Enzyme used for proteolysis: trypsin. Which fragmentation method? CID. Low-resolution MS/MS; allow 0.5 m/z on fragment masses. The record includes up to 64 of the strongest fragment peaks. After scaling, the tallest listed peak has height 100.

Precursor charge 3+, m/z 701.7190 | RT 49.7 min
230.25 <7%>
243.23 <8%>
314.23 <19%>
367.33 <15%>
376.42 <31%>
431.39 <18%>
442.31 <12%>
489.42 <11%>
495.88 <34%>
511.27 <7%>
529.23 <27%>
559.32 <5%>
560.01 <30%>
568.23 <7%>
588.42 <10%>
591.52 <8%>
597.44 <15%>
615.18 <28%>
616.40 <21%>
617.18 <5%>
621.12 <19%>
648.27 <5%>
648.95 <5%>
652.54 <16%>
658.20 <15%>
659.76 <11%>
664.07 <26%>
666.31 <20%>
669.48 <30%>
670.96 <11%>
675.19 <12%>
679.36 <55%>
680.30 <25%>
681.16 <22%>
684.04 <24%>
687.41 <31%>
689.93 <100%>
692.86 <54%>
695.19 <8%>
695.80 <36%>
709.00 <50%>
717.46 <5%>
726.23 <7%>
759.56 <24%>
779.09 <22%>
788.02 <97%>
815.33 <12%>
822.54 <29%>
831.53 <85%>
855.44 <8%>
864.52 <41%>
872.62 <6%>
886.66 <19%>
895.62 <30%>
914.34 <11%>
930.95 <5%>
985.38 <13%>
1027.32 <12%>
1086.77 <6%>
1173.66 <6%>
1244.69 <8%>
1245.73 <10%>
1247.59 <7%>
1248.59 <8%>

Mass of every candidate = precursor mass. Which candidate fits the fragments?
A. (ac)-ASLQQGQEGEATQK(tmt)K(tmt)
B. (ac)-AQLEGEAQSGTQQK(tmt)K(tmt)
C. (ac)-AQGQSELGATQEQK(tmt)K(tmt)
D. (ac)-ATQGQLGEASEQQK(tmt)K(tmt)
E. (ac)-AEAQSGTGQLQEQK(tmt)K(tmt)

(ac)-AEAQSGTGQLQEQK(tmt)K(tmt), choice E. b and y ions that find a matching peak: 9 for A, 5 for B, 7 for C, 7 for D and 21 for E.

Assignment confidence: 0.99
Explained peaks: y10++ (788.02) | y11++ (831.53) | y8++ (709.00) | b14++ (864.52) | p-H2O+++ (695.80) | y4++ (495.88) | b7 (687.41) | y1 (376.42) | y12++ (895.62) | y5++ (560.01) | b5 (529.23) | y9++ (759.56) | y10-H2O++ (779.09) | y12-H2O++ (886.66) | b3 (314.23) | y3++ (431.39) | y2++ (367.33) | b10 (985.38) | b4 (442.31) | b2 (243.23) | b14-H2O++ or b9-NH3 (855.44) | b5-H2O (511.27) | b6-H2O (568.23) | b9 (872.62) | y13++ (930.95)